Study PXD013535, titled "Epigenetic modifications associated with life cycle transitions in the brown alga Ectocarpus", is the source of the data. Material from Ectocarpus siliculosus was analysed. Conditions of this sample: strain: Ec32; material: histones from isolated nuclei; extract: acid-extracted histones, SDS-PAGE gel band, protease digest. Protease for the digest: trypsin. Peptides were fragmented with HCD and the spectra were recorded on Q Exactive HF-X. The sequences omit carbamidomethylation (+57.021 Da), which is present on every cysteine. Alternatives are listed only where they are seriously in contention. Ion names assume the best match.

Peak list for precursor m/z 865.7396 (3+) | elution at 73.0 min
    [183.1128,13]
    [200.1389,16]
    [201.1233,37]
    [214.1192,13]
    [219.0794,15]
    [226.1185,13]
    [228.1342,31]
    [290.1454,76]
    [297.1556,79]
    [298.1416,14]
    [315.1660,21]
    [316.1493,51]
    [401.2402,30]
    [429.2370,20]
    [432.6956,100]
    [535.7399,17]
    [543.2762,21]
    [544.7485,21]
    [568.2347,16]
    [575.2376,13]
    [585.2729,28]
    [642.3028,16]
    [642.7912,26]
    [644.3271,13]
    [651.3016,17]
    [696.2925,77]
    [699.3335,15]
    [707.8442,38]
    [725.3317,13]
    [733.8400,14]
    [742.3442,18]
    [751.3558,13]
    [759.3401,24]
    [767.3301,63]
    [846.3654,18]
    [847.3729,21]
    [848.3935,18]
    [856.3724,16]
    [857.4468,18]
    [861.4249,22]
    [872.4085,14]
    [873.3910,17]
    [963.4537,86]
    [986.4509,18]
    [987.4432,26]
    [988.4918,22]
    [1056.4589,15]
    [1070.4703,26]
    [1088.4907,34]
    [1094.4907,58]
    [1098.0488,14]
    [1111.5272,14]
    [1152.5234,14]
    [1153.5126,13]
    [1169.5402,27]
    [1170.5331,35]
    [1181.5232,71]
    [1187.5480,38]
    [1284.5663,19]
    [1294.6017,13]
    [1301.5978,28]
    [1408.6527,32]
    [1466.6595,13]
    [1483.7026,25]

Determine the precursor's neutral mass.
2594.197 Da. Working: subtract the proton mass 1.00728 from the m/z, then multiply by 3.

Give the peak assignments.
183.1128 b2-H2O, 200.1389 IN-CO internal, 201.1233 b2, 214.1192 VN internal, 219.0794 SM internal, 226.1185 PAG internal, 228.1342 IN internal, 290.1454 y2, 297.1556 PAGA internal, 298.1416 b3-H2O, 315.1660 NTV internal, 316.1493 b3, 401.2402 a4, 429.2370 b4, 432.6956 y8++, 543.2762 b5, 568.2347 y4, 644.3271 b6, 696.2925 y6, 759.3401 b7, 767.3301 y7, 846.3654 y8-H2O, 856.3724 b8-NH3, 873.3910 b8, 963.4537 y9, 987.4432 b9, 1070.4703 b10-H2O, 1088.4907 b10, 1094.4907 y10, 1169.5402 b11-H2O, 1170.5331 b11-NH3, 1181.5232 y11, 1187.5480 b11, 1284.5663 b12-NH3, 1294.6017 y12, 1301.5978 b12, 1408.6527 y13, 1483.7026 b14-H2O

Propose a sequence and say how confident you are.
ISDINTDNNTVNLSMVPAGAYDDR (almost certain, 99%)